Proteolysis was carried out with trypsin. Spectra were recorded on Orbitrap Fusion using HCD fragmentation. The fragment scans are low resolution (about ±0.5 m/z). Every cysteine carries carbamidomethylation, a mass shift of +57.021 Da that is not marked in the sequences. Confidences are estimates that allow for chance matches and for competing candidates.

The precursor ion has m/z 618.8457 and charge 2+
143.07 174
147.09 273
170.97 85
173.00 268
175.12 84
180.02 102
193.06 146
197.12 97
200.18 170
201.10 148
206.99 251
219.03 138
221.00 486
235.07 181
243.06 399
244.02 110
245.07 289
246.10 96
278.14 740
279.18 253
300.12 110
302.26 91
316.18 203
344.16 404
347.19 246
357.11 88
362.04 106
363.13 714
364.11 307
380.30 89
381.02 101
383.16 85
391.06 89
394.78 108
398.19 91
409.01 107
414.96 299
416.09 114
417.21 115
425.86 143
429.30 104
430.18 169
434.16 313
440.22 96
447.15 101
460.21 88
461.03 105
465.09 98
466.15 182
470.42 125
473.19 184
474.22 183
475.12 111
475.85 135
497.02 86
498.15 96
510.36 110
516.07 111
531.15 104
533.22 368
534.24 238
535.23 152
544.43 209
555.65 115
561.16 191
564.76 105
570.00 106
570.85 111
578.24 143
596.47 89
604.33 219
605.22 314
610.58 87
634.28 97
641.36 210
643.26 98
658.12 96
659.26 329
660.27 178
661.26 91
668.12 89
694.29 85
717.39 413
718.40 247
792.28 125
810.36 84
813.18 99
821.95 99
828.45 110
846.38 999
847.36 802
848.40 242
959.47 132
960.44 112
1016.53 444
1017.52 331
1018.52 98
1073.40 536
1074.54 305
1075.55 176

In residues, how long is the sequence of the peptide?
Residue count: 12.

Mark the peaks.
147.09 (y1); 193.06 (a2); 221.00 (b2); 246.10 (y2); 278.14 (b3); 347.19 (y3); 363.13 (a4); 391.06 (b4); 417.21 (y4-17); 434.16 (y4); 533.22 (y5); 604.33 (y6); 717.39 (y7); 718.40 (y7 13C); 828.45 (y8-18); 846.38 (y8); 959.47 (y9); 1016.53 (y10); 1017.52 (y10 13C); 1073.40 (y11); 1074.54 (y11 13C)

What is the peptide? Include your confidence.
#1 YGGIELAVSTVK (confidence 99%)

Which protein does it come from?
Cell envelope-like function transcriptional attenuator common domain protein (HMPREF0389_00340, D6GRY4), residues 60 to 71.

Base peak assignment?
That's y8 at m/z 846.38, in other words the last 8 residues (ELAVSTVK), charge 1+.

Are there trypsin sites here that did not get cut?
No missed sites.

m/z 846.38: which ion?
m/z 846.38 is identified as y8, representing the last 8 residues (ELAVSTVK), charge 1+.